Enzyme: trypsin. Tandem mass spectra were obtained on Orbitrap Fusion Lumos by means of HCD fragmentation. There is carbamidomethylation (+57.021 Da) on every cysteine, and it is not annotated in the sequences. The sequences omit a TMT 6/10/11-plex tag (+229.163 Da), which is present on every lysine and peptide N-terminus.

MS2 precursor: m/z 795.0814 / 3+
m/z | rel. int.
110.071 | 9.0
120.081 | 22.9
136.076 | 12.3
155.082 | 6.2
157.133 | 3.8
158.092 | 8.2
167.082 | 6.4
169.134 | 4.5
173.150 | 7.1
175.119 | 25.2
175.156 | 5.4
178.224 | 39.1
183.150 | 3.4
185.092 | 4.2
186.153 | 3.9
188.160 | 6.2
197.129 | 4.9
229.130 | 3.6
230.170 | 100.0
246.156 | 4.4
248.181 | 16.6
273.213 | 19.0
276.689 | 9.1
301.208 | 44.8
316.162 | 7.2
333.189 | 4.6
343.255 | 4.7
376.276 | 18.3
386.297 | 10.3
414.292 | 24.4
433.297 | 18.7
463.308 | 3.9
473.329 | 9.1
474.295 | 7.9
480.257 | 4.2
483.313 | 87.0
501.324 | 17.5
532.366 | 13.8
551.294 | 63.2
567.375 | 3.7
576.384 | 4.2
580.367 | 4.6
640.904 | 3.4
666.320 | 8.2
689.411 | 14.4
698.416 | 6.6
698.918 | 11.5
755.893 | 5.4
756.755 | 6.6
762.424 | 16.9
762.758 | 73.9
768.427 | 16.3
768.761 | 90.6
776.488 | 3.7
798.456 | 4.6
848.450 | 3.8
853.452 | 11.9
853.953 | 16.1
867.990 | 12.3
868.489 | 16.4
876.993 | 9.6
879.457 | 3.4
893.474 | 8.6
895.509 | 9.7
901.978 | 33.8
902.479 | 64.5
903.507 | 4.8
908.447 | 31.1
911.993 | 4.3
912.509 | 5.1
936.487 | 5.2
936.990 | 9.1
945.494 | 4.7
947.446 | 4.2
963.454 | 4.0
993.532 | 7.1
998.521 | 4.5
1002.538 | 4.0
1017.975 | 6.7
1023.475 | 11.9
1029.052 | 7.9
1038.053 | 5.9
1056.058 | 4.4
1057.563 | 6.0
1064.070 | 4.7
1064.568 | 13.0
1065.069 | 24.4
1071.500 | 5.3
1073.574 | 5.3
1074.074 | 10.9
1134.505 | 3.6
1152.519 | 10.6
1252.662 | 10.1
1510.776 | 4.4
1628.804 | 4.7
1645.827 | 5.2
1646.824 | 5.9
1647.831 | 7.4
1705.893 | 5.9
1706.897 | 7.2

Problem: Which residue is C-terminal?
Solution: Arginine, i.e. R.

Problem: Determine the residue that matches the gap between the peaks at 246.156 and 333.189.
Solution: The two peaks differ by 87.033; this matches serine (S), residue mass 87.032.

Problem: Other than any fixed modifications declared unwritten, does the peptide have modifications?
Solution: Yes, specifically phosphorylation on S3.

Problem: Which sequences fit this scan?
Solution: AIS[+79.9663]PPVKEDIEDAFSAR, probability 99%

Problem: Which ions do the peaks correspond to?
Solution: 120.081 (immonium F); 158.092 (y1-NH3+); 175.119 (y1+); 229.130 (y2-NH3+); 230.170 (tag ion); 246.156 (y2+); 273.213 (a1+); 301.208 (b1+); 316.162 (y3-NH3+); 333.189 (y3+); 386.297 (a2+); 414.292 (b2+); 480.257 (y4+); 483.313 (b3-H3PO4+); 551.294 (y5+); 567.375 (b7-H3PO4++); 580.367 (b4-H3PO4+); 666.320 (y6+); 689.411 (b9-H3PO4++); 762.424 (p-H3PO4+++); 776.488 (b6-H3PO4+); 798.456 (int. PVKED); 853.452 (y13++); 853.953 (y13++ isotope); 867.990 (b12-H3PO4++); 868.489 (b12-H3PO4++ isotope); 895.509 (int. PPVKED); 901.978 (y14++); 902.479 (y14++ isotope); 903.507 (b13-H3PO4++); 908.447 (y8+); 936.487 (y15-H3PO4++); 936.990 (y15-H3PO4++ isotope); 1023.475 (y9+); 1134.505 (y10-H2O+); 1152.519 (y10+); 1705.893 (y13+); 1706.897 (y13+ isotope)

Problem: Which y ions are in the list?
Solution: y1, y2, y3, y4, y5, y6, y8, y9, y10, y13 and y14.

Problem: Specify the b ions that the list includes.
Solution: b1 and b2.